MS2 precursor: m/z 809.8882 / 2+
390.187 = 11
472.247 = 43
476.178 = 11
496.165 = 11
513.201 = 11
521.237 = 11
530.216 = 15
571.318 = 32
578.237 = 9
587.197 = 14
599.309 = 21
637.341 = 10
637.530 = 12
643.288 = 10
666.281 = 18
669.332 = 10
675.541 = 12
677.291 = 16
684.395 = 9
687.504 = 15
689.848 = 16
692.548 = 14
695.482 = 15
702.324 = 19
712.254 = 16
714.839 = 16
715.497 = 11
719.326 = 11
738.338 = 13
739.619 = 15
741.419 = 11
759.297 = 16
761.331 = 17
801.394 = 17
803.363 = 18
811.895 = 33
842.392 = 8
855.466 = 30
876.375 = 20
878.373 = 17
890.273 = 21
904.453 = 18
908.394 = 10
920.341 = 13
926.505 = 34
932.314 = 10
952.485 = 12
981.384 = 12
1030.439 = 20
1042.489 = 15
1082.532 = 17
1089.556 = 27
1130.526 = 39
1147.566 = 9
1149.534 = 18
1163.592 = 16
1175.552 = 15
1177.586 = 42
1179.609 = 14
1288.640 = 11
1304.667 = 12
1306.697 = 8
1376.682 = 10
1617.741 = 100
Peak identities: [(472.247, "y(4)"), (571.318, "y(5) +V"), (684.395, "y(6) +I"), (741.419, "y(7) +G"), (855.466, "y(8) +N"), (926.505, "y(9) +A"), (1089.556, "y(10) +Y"), (1304.667, "y(12) +QS"), (530.216, "b(5)"), (878.373, "b(8) +YAN"), (513.201, "b(5)-NH3"), (1030.439, "b(10)-H2O"), (1130.526, "b(11)-NH3"), (801.394, "prec-NH3 2+")]
Peptide: NEAQSYANGIVPEAR
Match probability: 0.99
Chemical formula: C68H107N21O25
Cleavages seen: 8 of 14
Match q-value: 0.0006
Measured neutral mass: 1617.762 Da
Stretches of unproven order: N1-A3, Q4-S5, P12-R15

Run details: The sample was digested using trypsin. Data were collected on timsTOF Pro.